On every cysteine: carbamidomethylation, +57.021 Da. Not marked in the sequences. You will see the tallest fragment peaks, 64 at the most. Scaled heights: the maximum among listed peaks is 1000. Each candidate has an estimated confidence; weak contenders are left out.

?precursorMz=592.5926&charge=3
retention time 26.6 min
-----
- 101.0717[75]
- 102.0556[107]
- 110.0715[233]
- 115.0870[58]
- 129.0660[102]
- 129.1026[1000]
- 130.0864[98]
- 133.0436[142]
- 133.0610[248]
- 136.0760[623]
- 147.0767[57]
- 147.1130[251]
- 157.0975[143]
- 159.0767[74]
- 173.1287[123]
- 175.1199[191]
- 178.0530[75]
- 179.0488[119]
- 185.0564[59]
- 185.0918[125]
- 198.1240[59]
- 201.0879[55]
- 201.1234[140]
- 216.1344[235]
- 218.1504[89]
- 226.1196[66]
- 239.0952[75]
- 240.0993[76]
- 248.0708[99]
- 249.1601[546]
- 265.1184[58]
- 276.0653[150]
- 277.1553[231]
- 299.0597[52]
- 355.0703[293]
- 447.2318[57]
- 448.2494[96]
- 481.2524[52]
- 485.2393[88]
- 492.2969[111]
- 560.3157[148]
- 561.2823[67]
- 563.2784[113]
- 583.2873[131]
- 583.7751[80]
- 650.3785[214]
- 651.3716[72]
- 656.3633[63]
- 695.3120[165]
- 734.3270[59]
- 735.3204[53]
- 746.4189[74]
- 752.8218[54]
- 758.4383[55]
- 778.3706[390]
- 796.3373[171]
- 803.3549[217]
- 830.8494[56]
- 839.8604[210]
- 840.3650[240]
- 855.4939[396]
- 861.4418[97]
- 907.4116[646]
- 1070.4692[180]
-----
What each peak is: Imm-Q = 101.0717; Imm-H = 110.0715; Imm-C(cam) = 133.0436; a2 = 157.0975; y1 = 175.1199; b2 = 185.0918; y4 = 447.2318; y5 = 560.3157; y13^2+ = 695.3120; y7 = 746.4189; y14^2+ = 752.8218; y15^2+ = 796.3373; y16-18^2+ = 830.8494; y16^2+ = 839.8604; y16^2+ 13C = 840.3650; y8 = 861.4418
Proposed sequence: PSSDSGCSHDSVLSGQR
Estimated probability: 99%
Modified residues: only the fixed ones
Theoretical neutral mass: 1774.7540 Da
Matched intensity: 21%
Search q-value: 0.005
Source protein: Nuclear factor of activated T-cells, cytoplasmic 3 (NFATC3, Q12968)
Neutral mass: 1774.756 Da
Residues the ladder does not order: S5-H9, S11-V12, S14-Q16

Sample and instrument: This sample is of Homo sapiens origin. The study asks how oncogenic NRAS Q61 mutants are stabilised in melanoma and identifies CK1δ and the deubiquitinase USP46 as regulators. Tandem affinity purification coupled to mass spectrometry was used to find interactors of FLAG-S-tagged NRAS Q61R and USP46, compared with an empty vector control, in melanoma cells. Sample conditions: strain: SK-MEL-103; material: cells; treatment: bait: empty vector (FLAG-S); extract: tandem affinity purification (anti-FLAG then S-protein). Protein digestion was performed with trypsin. Fragment spectra were generated by HCD and measured on Q Exactive.